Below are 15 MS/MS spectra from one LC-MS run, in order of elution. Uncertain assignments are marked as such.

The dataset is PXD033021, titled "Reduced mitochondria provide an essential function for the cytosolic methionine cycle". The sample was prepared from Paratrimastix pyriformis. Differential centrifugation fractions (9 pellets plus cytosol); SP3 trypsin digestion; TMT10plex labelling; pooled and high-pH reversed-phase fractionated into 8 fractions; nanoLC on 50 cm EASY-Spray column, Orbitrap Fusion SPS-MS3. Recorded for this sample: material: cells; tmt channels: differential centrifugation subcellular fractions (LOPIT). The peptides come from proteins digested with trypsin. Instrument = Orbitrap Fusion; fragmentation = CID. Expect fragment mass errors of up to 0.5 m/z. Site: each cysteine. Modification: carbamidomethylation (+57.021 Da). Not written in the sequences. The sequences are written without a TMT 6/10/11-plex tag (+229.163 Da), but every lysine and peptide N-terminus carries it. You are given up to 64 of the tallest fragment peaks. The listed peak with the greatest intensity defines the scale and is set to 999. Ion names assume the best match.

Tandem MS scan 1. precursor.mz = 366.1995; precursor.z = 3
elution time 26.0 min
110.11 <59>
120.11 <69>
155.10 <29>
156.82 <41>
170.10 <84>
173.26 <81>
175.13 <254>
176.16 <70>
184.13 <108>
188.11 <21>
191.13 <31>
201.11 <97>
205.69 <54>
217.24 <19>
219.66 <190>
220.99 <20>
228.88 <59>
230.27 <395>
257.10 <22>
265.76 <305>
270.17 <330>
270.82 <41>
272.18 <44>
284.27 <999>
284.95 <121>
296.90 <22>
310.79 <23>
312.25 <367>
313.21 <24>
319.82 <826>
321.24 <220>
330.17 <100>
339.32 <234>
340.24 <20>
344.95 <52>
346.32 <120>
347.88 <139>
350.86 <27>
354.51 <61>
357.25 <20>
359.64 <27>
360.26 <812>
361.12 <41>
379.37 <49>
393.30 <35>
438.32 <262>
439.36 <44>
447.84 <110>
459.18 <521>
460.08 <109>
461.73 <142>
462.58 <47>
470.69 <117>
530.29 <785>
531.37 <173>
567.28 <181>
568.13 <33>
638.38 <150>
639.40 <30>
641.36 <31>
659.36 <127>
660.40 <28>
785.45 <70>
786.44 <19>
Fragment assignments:
y1 +R 175.13
y2 +H 312.25
y3 +F 459.18
y3^2 230.27
y4 +A 530.29
y4^2 265.76
y5 +E 659.36
y5^2 330.17
b1^2 +H 184.13
b2 +A 438.32
b2^2 219.66
b3 +E 567.28
b3^2 284.27
b4 +A 638.38
b4^2 319.82
b5 +F 785.45
b5^2 393.30
b6^2 +H 461.73
y5-H2O 641.36
y5-H2O^2 321.24
a1 339.32
p-H2O^3 360.26
H immonium 110.11
F immonium 120.11
b2 13C 439.36
y3 13C 460.08
y4 13C 531.37
b3 13C 568.13
b4 13C 639.40
y5 13C 660.40
b5 13C 786.44
Peptide candidates:
  HAEAFHR: 99%
Share of listed intensity explained: 79% | Protein's organism: Paratrimastix pyriformis | Observed mass: 1095.577 Da | Order taken from the database: none

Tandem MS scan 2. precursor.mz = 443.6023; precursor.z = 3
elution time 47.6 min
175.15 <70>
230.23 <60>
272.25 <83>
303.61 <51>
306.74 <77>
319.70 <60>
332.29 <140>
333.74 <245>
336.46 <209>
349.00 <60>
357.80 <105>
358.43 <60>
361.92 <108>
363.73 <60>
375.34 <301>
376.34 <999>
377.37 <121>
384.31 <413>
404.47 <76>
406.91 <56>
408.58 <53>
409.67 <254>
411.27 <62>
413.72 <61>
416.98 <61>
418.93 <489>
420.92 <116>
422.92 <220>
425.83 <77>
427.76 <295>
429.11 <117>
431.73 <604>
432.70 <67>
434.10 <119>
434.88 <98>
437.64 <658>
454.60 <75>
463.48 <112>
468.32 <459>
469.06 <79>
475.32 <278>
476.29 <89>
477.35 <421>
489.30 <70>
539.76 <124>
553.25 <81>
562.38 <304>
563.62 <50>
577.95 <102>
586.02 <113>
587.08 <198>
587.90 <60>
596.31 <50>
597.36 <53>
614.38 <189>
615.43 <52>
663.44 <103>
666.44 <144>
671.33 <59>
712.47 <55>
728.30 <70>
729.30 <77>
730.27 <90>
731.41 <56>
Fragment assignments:
y1 +K 376.34
y2 +V 475.32
y3 +S 562.38
y4 +T 663.44
y4^2 332.29
b3 +HGE 553.25
b4 +I 666.44
b4^2 333.74
b5^2 +T 384.31
b6^2 +S 427.76
b7^2 +V 477.35
b5-H2O^2 375.34
b6-H2O^2 418.93
b7-H2O^2 468.32
p-H2O^3 437.64
y1 13C 377.37
y2 13C 476.29
Peptide candidates:
  HGEITSVK: 95%
Share of listed intensity explained: 54% | Protein's organism: Paratrimastix pyriformis | Observed mass: 1327.785 Da | Order taken from the database: H1-E3

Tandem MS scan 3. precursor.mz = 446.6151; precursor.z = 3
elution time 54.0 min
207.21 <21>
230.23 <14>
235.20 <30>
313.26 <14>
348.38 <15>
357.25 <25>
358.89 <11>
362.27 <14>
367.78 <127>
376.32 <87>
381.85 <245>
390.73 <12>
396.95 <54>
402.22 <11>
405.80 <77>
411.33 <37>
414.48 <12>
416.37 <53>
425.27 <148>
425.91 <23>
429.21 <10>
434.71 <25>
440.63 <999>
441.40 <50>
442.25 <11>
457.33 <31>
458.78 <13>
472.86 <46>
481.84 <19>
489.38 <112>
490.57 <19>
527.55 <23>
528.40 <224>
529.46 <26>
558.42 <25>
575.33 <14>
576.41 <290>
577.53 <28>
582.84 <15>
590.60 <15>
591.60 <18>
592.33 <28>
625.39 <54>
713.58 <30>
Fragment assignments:
y1 +K 376.32
y2 +L 489.38
y3 +S 576.41
y4 +H 713.58
y4^2 357.25
y5^2 +P 405.80
b3 +AGV 457.33
b4 +A 528.40
b5 +P 625.39
b6^2 +H 381.85
b7^2 +S 425.27
y3-H2O 558.42
b8-H2O^2 472.86
p-H2O^3 440.63
y2 13C 490.57
b4 13C 529.46
y3 13C 577.53
Peptide candidates:
  AGVAPHSLK: 99%
Share of listed intensity explained: 78% | Protein's organism: Paratrimastix pyriformis | Observed mass: 1336.823 Da | Order taken from the database: A1-V3

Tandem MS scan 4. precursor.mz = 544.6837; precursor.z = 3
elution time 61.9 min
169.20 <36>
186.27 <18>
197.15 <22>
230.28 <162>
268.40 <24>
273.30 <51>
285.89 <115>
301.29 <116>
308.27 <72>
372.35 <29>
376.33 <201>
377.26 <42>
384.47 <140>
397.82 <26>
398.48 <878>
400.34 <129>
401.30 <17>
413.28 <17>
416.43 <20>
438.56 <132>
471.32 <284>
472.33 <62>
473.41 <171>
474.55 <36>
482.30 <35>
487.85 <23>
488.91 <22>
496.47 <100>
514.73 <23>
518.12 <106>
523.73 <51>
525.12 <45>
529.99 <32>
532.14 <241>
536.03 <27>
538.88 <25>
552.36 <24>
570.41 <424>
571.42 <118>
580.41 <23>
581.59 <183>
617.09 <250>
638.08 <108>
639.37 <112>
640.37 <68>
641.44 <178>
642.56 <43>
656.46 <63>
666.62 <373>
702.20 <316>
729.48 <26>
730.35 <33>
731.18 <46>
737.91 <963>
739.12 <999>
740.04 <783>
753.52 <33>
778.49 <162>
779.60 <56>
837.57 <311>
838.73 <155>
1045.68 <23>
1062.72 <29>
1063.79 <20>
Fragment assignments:
y1 +K 376.33
y2 +P 473.41
y3 +P 570.41
y3^2 285.89
y4 +A 641.44
y6 +PV 837.57
y9^2 +PAR 581.59
y10^2 +A 617.09
y11^2 +V 666.62
b1 +A 301.29
b2 +V 400.34
b3 +A 471.32
b5 +PA 639.37
b6^2 +R 398.48
b8^2 +PV 496.47
b9 +A 1062.72
b9^2 532.14
b10^2 +P 580.41
y3-H2O 552.36
b6-NH3 778.49
b9-NH3 1045.68
a1 273.30
a2 372.35
y1 13C 377.26
b2 13C 401.30
b3 13C 472.33
y2 13C 474.55
y3 13C 571.42
y4 13C 642.56
b6-NH3 13C 779.60
y6 13C 838.73
b9 13C 1063.79
Peptide candidates:
  AVAPARPVAPPK: 99%
Share of listed intensity explained: 52% | Protein's organism: Paratrimastix pyriformis | Observed mass: 1631.029 Da | Order taken from the database: P4-A5, P7-V8

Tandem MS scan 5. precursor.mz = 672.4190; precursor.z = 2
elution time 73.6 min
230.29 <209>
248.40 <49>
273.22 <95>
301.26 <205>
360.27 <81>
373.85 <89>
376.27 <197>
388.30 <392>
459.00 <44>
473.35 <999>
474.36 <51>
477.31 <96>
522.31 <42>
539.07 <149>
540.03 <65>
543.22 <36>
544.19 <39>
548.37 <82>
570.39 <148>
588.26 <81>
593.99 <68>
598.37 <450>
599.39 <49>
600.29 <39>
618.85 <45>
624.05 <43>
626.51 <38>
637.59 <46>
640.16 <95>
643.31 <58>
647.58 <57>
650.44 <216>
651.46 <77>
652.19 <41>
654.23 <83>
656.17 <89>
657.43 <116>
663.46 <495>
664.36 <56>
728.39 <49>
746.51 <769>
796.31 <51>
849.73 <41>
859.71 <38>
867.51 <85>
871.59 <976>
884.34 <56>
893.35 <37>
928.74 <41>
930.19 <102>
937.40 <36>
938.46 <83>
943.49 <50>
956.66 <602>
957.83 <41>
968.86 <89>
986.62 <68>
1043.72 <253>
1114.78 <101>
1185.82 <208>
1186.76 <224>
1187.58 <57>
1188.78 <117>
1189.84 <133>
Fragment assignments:
y1 +K 376.27
y2 +T 477.31
y3 +A 548.37
y5 +PT 746.51
y5^2 373.85
y6 +L 859.71
y7 +P 956.66
y8 +S 1043.72
y8^2 522.31
b1 +A 301.26
b2 +S 388.30
b4 +PL 598.37
b7 +PTA 867.51
a1 273.22
a2 360.27
a4 570.39
p-H2O^2 663.46
b4 13C 599.39
y7 13C 957.83
Peptide candidates:
  ASPLPTATK: 99%
Share of listed intensity explained: 44% | Protein's organism: Paratrimastix pyriformis | Observed mass: 1342.823 Da | Order taken from the database: P5-T6

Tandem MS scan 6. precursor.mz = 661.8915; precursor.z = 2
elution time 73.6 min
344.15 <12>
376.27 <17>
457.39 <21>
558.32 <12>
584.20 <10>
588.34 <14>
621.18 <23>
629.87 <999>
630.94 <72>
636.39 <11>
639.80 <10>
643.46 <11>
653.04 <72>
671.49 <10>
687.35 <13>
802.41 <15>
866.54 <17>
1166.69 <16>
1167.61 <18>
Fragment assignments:
y1 +K 376.27
b2 +NI 457.39
b4 +TI 671.49
p-H2O^2 653.04
Peptide candidates:
  NITIM[Oxidation]EK: 85%
  NLTM[Oxidation]EIK: 5%
Different peptides fit this precursor.
Share of listed intensity explained: 9% | Protein's organism: Paratrimastix pyriformis | Observed mass: 1321.768 Da | Order taken from the database: N1-I2, T3-I4, M5-E6

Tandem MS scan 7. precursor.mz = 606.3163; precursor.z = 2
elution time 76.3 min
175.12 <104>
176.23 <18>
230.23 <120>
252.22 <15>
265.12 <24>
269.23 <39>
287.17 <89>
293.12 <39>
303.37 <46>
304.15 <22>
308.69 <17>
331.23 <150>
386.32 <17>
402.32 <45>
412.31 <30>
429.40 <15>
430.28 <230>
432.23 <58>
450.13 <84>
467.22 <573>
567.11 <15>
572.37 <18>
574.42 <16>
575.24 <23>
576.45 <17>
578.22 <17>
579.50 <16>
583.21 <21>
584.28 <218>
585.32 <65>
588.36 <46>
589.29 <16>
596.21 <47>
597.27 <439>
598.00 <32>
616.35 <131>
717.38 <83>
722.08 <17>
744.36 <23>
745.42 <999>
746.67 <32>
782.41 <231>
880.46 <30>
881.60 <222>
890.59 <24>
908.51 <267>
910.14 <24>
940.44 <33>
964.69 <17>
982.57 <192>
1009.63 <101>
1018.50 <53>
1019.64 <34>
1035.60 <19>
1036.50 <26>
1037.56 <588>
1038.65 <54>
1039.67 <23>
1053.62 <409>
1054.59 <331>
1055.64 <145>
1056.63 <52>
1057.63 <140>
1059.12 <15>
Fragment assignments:
y1 +R 175.12
y2 +E 304.15
y3 +Y 467.22
y4 +E 596.21
y5 +W 782.41
y6 +V 881.60
b1 +T 331.23
b2 +V 430.28
b3 +W 616.35
b4 +E 745.42
b5 +Y 908.51
b6 +E 1037.56
y2-NH3 287.17
y3-NH3 450.13
y4-H2O 578.22
y6-H2O^2 432.23
b2-H2O 412.31
b5-H2O 890.59
a1 303.37
a2 402.32
a3 588.36
a4 717.38
a5 880.46
p-H2O^2 597.27
b6 13C 1038.65
Peptide candidates:
  TVWEYER: 99%
Share of listed intensity explained: 65% | Protein's organism: Paratrimastix pyriformis | Observed mass: 1210.618 Da | Order taken from the database: none

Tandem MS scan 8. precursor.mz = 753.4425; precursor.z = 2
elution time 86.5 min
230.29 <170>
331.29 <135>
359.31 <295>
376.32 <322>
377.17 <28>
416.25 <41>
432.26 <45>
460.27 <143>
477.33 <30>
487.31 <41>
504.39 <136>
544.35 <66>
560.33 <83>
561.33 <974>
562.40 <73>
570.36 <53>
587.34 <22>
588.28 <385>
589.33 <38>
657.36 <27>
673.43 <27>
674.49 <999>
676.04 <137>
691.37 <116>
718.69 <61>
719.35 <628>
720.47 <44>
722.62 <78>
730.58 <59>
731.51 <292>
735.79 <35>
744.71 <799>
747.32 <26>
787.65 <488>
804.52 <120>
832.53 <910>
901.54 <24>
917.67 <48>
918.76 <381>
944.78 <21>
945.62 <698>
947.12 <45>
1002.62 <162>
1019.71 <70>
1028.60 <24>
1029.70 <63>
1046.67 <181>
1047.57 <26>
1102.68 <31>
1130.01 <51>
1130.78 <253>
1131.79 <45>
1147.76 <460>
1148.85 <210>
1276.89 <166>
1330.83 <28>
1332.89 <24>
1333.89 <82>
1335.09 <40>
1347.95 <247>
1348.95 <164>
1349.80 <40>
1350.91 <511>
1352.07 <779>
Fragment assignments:
y1 +K 376.32
y2 +Q 504.39
y3 +G 561.33
y4 +L 674.49
y5 +I 787.65
y6 +M 918.76
y7 +Q 1046.67
y8 +T 1147.76
b1 +E 359.31
b2 +T 460.27
b3 +Q 588.28
b4 +M 719.35
b5 +I 832.53
b6 +L 945.62
b7 +G 1002.62
y2-NH3 487.31
y3-NH3 544.35
y6-NH3 901.54
y7-NH3 1029.70
b3-H2O 570.36
a1 331.29
a2 432.26
a3 560.33
a4 691.37
a5 804.52
a6 917.67
a8 1102.68
b8 or y8-NH3 1130.78
p-H2O^2 744.71
y1 13C 377.17
y3 13C 562.40
b3 13C 589.33
b4 13C 720.47
y7 13C 1047.57
y8 13C 1148.85
Peptide candidates:
  ETQMILGQK: 99%
Share of listed intensity explained: 74% | Protein's organism: Paratrimastix pyriformis | Observed mass: 1504.870 Da | Order taken from the database: none

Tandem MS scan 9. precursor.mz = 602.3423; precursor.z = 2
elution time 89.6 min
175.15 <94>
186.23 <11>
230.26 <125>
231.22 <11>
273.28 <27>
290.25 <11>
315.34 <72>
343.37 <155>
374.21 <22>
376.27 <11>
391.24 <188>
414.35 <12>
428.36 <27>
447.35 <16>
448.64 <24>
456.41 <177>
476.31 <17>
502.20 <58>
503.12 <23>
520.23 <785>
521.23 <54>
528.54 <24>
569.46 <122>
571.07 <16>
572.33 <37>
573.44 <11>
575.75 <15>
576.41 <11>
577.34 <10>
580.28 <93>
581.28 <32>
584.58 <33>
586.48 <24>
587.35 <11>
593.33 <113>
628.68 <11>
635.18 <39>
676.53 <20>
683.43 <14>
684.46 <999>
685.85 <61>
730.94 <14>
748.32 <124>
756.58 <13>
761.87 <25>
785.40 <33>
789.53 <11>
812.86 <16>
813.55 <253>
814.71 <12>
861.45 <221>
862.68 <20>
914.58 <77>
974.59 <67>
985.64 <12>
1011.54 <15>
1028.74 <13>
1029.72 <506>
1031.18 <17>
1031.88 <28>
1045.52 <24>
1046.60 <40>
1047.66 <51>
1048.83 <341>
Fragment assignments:
y1 +R 175.15
y3 +TD 391.24
y4 +E 520.23
y5 +D 635.18
y6 +L 748.32
y7 +I 861.45
b1 +L 343.37
b2 +I 456.41
b3 +L 569.46
b4 +D 684.46
b5 +E 813.55
b6 +T 914.58
b7 +D 1029.72
y2-NH3 273.28
y3-NH3 374.21
y4-H2O 502.20
a1 315.34
a2 428.36
p-H2O^2 593.33
y4-H2O 13C 503.12
y4 13C 521.23
b5 13C 814.71
Peptide candidates:
  LILDETDR: 99%
Share of listed intensity explained: 75% | Protein's organism: Paratrimastix pyriformis | Observed mass: 1202.670 Da | Order taken from the database: none

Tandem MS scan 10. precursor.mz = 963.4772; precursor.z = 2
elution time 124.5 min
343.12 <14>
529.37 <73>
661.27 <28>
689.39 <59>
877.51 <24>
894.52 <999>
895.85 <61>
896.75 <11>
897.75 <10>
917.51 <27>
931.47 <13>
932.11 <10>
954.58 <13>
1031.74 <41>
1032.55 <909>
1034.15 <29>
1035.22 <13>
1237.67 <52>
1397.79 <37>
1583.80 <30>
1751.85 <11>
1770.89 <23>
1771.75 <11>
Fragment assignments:
y8 894.52
y11 +PMD 1237.67
y12 +C 1397.79
y14 +GE 1583.80
b3 +LGE 529.37
b4 +C 689.39
b6 +PM 917.51
b7 +D 1032.55
b14 1751.85
y8-NH3 877.51
a4 661.27
Peptide candidates:
  LGECPMDPGGYFVVR: 90%
Share of listed intensity explained: 90% | Protein's organism: Paratrimastix pyriformis | Observed mass: 1924.940 Da | Order taken from the database: G2-E3, P5-M6, P8-V14

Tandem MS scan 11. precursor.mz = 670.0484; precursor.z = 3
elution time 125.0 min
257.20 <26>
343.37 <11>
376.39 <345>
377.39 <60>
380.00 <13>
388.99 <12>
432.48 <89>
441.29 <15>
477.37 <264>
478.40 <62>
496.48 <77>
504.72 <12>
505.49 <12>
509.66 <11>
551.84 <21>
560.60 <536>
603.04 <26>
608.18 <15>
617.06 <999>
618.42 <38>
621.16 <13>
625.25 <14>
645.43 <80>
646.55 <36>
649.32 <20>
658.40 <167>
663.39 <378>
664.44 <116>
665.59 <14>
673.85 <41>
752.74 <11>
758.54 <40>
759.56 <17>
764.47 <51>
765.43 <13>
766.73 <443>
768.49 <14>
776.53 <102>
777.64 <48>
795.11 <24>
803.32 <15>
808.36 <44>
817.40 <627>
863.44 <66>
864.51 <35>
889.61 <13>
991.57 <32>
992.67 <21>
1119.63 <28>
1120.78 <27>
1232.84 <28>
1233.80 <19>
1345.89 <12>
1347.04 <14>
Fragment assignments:
y1 +K 376.39
y2 +T 477.37
y3 +W 663.39
y4 +I 776.53
b5 764.47
b6 +V 863.44
b6^2 432.48
b7 +Q 991.57
b7^2 496.48
b8 +Q 1119.63
b8^2 560.60
b9 +L 1232.84
b9^2 617.06
b11^2 +IW 766.73
b12^2 +T 817.40
y3-H2O 645.43
y4-H2O 758.54
y1 13C 377.39
y2 13C 478.40
y3-H2O 13C 646.55
y3 13C 664.44
y4-H2O 13C 759.56
b5 13C 765.43
y4 13C 777.64
b6 13C 864.51
b7 13C 992.67
b9 13C 1233.80
Peptide candidates:
  AQGYDVQQLIWTK: 99%
Share of listed intensity explained: 88% | Protein's organism: Paratrimastix pyriformis | Observed mass: 2007.123 Da | Order taken from the database: A1-D5

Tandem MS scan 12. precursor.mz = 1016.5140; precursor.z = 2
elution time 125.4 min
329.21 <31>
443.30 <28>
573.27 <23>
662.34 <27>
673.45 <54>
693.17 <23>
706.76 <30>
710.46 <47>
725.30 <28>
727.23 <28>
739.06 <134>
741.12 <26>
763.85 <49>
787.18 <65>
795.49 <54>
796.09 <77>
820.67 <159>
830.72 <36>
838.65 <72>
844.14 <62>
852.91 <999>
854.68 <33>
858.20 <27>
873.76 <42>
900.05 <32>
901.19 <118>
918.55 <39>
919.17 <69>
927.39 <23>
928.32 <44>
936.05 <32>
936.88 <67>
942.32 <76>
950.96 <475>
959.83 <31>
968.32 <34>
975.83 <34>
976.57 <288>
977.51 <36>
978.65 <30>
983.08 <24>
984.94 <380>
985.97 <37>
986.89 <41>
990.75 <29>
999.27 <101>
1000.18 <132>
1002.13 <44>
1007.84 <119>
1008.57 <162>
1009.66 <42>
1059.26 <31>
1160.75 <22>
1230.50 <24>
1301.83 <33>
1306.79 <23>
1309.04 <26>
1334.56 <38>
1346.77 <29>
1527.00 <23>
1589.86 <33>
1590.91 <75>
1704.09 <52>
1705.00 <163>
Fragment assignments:
y3 +PVN 329.21
y4 +N 443.30
b3 +MVL 573.27
b4 +H 710.46
b11^2 739.06
b12 +L 1589.86
b13^2 +N 852.91
b14^2 +P 901.19
b15^2 +V 950.96
p-H2O^2 1007.84
Peptide candidates:
  MVLHFGQTGEM[Oxidation]LNPVN: 60%
  M[Oxidation]VLHFGQTGEMLNPVN: 40%
The peaks do not settle the modification site.
Protein's organism: Paratrimastix pyriformis | Observed mass: 2031.013 Da

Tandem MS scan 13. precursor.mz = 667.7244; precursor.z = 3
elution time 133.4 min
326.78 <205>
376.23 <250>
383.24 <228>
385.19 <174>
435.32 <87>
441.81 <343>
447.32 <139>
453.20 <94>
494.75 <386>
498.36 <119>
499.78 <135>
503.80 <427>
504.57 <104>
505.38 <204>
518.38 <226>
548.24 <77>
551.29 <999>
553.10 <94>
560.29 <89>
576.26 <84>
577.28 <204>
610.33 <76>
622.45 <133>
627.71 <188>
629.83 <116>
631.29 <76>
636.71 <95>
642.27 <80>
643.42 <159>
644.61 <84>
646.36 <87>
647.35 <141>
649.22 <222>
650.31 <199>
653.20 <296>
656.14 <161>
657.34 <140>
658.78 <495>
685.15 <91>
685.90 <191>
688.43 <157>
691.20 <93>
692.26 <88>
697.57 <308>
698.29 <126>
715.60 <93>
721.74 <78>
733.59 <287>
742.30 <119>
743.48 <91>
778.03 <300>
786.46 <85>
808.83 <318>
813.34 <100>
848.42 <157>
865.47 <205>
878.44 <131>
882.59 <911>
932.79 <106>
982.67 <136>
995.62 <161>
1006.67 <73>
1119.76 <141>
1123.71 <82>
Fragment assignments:
y3 +LPR 385.19
y8 882.59
y8^2 441.81
y9 +L 995.62
b7 1006.67
b7^2 503.80
b8 +L 1119.76
b8^2 560.29
b13^2 808.83
b4-H2O 646.36
y4 or y9^2 498.36
y5-H2O or b8-H2O^2 551.29
b14^2 or y8-NH3 865.47
Peptide candidates:
  YVATQLTLPESAILPR: 90%
Share of listed intensity explained: 34% | Protein's organism: Paratrimastix pyriformis | Observed mass: 2000.151 Da | Order taken from the database: Y1-T7, P9-I13, L14-R16

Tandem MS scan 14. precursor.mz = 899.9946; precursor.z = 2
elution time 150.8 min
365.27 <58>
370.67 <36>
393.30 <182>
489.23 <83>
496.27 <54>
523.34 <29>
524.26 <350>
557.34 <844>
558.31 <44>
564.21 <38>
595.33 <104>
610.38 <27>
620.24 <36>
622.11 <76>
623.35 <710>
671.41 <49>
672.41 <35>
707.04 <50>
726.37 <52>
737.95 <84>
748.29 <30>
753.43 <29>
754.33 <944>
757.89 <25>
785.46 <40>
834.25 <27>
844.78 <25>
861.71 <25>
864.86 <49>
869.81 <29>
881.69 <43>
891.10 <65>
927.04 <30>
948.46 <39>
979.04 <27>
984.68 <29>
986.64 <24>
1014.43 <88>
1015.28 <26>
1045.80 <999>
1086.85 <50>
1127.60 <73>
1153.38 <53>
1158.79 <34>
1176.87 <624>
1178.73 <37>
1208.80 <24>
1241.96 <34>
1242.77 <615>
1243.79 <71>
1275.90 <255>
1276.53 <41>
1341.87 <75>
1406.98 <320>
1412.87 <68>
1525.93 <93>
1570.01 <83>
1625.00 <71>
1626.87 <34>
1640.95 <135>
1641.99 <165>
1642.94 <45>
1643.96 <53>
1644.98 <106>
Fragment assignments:
y5 557.34
y9 1045.80
y10 +M 1176.87
y11 +V 1275.90
y12 +M 1406.98
b1 +Y 393.30
b2 +M 524.26
b3 +V 623.35
b4 +M 754.33
b6 +PY 1014.43
b7 +L 1127.60
b8 +D 1242.77
b9 +V 1341.87
b10 +A 1412.87
b11 +I 1525.93
b12 +V 1625.00
y10-H2O 1158.79
a1 365.27
a2 496.27
a3 595.33
a4 726.37
a6 986.64
p-H2O^2 891.10
y5 13C 558.31
b6 13C 1015.28
b8 13C 1243.79
Peptide candidates:
  YMVMPYLDVAIVR: 99%
Share of listed intensity explained: 79% | Protein's organism: Paratrimastix pyriformis | Observed mass: 1797.975 Da | Order taken from the database: P5-Y6

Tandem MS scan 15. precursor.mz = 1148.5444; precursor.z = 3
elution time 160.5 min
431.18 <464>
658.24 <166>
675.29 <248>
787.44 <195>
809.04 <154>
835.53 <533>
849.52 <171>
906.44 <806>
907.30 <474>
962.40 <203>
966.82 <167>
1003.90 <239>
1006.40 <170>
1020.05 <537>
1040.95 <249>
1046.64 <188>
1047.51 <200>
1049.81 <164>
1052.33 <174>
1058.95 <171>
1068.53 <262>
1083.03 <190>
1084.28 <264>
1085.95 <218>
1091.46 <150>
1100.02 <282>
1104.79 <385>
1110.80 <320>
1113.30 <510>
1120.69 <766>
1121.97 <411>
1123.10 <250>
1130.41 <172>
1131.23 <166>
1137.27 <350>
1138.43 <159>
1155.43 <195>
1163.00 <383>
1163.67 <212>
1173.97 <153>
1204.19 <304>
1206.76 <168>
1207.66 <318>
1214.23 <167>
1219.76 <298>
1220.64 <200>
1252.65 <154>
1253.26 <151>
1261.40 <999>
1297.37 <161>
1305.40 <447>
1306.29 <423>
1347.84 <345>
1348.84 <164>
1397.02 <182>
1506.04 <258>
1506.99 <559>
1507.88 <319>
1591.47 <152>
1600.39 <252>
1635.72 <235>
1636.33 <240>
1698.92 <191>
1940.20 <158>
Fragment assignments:
y4 431.18
y7 +CLM 835.53
y8 +A 906.44
y10 +TL 1120.69
y11 +V 1219.76
y13 +GA 1347.84
b6 1046.64
b7 +C 1206.76
b11^2 849.52
b17^2 1113.30
b18^2 +V 1163.00
b21^2 +TLA 1305.40
b27^2 1635.72
y21-H2O^2 1110.80
b16-H2O^2 1068.53
b19-H2O^2 1204.19
y27-H2O^2 or y15 1506.04
y8 13C 907.30
y11 13C 1220.64
y13 13C 1348.84
Peptide candidates:
  WQNQM[Oxidation]LCFNDDIQGTGAVTLACLMNAAR: 90%
Share of listed intensity explained: 40% | Protein's organism: Paratrimastix pyriformis | Observed mass: 3442.611 Da | Order taken from the database: W1-L6, F8-D11, I12-T15, G16-A17, T19-L20, C22-M24, N25-A27